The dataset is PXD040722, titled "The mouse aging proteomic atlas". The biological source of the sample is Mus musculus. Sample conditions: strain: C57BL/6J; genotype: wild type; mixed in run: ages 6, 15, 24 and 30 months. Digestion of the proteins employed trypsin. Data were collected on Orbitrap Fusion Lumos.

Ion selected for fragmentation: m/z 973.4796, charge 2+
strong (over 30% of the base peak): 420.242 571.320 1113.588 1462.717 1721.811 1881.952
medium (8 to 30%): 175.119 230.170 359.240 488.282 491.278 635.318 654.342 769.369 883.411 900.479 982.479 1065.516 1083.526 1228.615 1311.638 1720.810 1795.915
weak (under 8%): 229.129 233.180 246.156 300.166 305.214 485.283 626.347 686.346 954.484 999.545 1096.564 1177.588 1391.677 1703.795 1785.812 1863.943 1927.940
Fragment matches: y1 = 175.12 | y2-17 = 229.13 | y2 = 246.16 | tag ion = 305.21 | y3 = 359.24 | b1 = 420.24 | y4 = 488.28 | b2 = 491.28 | y5-64 = 571.32 | a3 = 626.35 | y5 = 635.32 | b3 = 654.34 | y6-64 = 686.35 | b4 = 769.37 | b5 = 883.41 | y8-64 = 900.48 | a6 = 954.48 | b6 = 982.48 | y9-64 = 999.55 | b7-18 = 1065.52 | b7 = 1083.53 | y10-64 = 1113.59 | y10 = 1177.59 | y11-64 = 1228.62 | b9 = 1311.64 | y12-64 = 1391.68 | y13-64 = 1462.72
First choice: [TMTpro]-DAYDNVTLDM[Oxidation]ELAR (prob. 0.99)
Mods: a TMTpro tag on the N-terminus and oxidation on M10
Source protein: Proline dehydrogenase 1, mitochondrial (Prodh, Q9WU79)
Residues: 417-430
Organism: Mus musculus
Measured neutral mass: 1944.945 Da
Order not fixed by the main ion series: L8-D9